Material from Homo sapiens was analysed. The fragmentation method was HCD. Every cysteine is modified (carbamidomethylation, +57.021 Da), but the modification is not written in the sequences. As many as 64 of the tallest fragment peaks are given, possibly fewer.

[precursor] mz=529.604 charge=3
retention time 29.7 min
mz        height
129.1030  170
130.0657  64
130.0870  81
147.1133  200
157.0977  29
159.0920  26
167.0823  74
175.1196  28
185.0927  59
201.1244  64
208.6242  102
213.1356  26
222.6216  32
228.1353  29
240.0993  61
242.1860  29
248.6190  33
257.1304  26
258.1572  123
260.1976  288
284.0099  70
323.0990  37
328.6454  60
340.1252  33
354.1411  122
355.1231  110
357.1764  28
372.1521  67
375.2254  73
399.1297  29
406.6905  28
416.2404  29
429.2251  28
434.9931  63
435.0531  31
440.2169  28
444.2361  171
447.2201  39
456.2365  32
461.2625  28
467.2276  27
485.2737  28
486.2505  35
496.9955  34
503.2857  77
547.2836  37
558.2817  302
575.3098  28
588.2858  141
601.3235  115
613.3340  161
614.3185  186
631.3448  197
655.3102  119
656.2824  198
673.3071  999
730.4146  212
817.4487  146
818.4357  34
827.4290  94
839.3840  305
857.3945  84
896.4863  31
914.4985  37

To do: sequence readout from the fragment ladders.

The precursor at m/z 529.604, charge 3+, has a neutral mass of 1585.790 Da.

y ions in order from the C-terminus, measured from water plus a proton (19.018):
y1 147.1133: +128.0955 = K
y2 260.1976: +113.0843 = L/I
y3 375.2254: +115.0278 = D
y4 503.2857: +128.0603 = Q
y5 631.3448: +128.0591 = Q
y6 730.4146: +99.0698 = V
y7 817.4487: +87.0341 = S
y8 914.4985: +97.0498 = P
From the last y ion to the intact peptide (MH+): 672.30 = residues left unassigned

Here is the b series, read from the N-terminus and starting from a proton (1.007):
b2 258.1572: +257.1499 = possibly E + K, or R + T
b3 444.2361: +186.0789 = W
b4 558.2817: +114.0456 = N
b5 673.3071: +115.0254 = D
b7 857.3945: +184.0874 = possibly P + S

Putting the steps together: <257.1499>WNDPSVQQDLK. This is not a full sequence. Any L could be I.

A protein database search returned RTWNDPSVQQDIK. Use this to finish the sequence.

257.1499 = RT (calculated 257.149)
Calculated mass 1585.785 Da; observed 1585.790 Da.

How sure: 99%
Interpreted peaks: 673.31 [b5]; 839.38 [b7-H2O]; 558.28 [b4]; 260.20 [y2]; 730.41 [y6]; 147.11 [y1]; 656.28 [b5-NH3]; 631.34 [y5]; 614.32 [y5-NH3]; 444.24 [b3]; 129.10 [y1-H2O]; 613.33 [y5-H2O]; 817.45 [y7]; 258.16 [b2]; 655.31 [b11-H2O++]; 857.39 [b7]; 130.09 [y1-NH3]; 503.29 [y4]; 167.08 [internal-PS-H2O]; 375.23 [y3]; 372.15 [internal-QQD]; 328.65 [b5-NH3++]; 185.09 [internal-PS]; 914.50 [y8]; 222.62 [b3++]; 896.49 [y8-H2O]; 416.24 [a3]; 157.10 [internal-PS-CO]; 228.14 [internal-VQ]; 242.19 [y2-H2O]; 485.27 [y4-H2O]; 357.18 [internal-QDI]; 159.09 [imm(W)]